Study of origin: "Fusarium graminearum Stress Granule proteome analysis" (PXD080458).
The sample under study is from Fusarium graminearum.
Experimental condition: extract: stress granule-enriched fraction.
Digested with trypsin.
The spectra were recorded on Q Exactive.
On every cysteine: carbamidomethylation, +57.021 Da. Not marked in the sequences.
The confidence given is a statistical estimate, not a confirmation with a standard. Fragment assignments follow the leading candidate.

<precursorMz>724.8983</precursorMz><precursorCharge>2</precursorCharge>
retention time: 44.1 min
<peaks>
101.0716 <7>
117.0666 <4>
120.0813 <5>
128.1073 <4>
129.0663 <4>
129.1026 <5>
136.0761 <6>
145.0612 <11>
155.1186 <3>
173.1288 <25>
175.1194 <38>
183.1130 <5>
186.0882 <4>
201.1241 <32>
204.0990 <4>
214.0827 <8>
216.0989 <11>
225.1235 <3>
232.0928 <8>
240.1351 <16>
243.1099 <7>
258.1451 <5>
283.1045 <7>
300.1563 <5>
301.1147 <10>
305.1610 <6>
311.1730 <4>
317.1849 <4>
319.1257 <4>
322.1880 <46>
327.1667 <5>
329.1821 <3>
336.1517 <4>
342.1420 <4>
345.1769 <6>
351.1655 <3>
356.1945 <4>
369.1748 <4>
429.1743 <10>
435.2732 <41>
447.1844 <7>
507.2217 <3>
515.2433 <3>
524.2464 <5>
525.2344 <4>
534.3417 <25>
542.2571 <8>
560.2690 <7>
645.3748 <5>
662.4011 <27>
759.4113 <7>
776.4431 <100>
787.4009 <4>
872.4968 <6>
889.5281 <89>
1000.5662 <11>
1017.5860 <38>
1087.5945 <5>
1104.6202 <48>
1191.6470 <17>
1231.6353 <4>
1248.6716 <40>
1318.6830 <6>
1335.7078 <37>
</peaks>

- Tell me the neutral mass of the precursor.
  Take the m/z, subtract 1.00728, multiply what remains by 2, and you get 1447.782 Da.

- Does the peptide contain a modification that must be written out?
  No modifications to list.

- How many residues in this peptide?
  The peptide has 13 residues.

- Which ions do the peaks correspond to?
  175.12: y1
322.19: y2
435.27: y3
534.34: y4
662.40: y5
776.44: y6
889.53: y7
1017.59: y8
1104.62: y9
1191.65: y10
1248.67: y11
1335.71: y12
201.12: b2
258.15: b3
345.18: b4
560.27: b6
787.40: b8
305.16: y2-NH3
645.37: y5-NH3
759.41: y6-NH3
872.50: y7-NH3
1000.57: y8-NH3
1087.59: y9-NH3
1231.64: y11-NH3
1318.68: y12-NH3
183.11: b2-H2O
240.14: b3-H2O
327.17: b4-H2O
542.26: b6-H2O
173.13: a2
317.18: a4
117.07: int SG-CO
145.06: int SG
214.08: int SGS-H2O
216.10: int SQ
232.09: int SGS
243.11: int NQ
311.17: int SQL-H2O
319.13: int SGSS
329.18: int SQL
356.19: int QLN
101.07: immonium Q
120.08: immonium F

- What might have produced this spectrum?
  ISGSSQLNQVIFR
Confidence in the match: 0.99
Close rivals: none close

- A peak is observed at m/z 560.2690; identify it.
  m/z 560.2690 is identified as b6, representing the first 6 residues (ISGSSQ), charge 1+.

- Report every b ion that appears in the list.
  b2, b3, b4, b6 and b8.

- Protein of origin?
  Mitochondrial GTP/GDP carrier protein 1 (FUG_LOCUS541981, A0A2H3HHN7, Gibberella zeae), residues 47 to 59.